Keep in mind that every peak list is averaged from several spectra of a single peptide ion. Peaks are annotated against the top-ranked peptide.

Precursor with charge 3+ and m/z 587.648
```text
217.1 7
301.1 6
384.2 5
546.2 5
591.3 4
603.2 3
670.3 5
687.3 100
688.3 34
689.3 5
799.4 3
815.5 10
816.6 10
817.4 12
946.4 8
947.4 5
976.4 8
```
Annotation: y7 = 687.3, y8 = 815.5, y16++ = 816.6, b3 = 301.1, b9 = 946.4, y7-NH3 = 670.3, b4-H2O = 384.2, y7 isotope = 688.3, b9 isotope = 947.4
Leading candidate: KATTPFDGQKPGTSGLR (0.90)
Formula: C76H125N23O25 | Calculated mass: 1759.9217 Da | Share of listed intensity explained: 79% | Bond coverage: 4 of 16 | From protein: Phosphoglucomutase, cytoplasmic 1 (P93804) | Location: 9-25 | Species: Zea mays

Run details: This sample is of Zea mays origin. Fragmentation by HCD. MS2 resolution: low (0.5 m/z tolerance).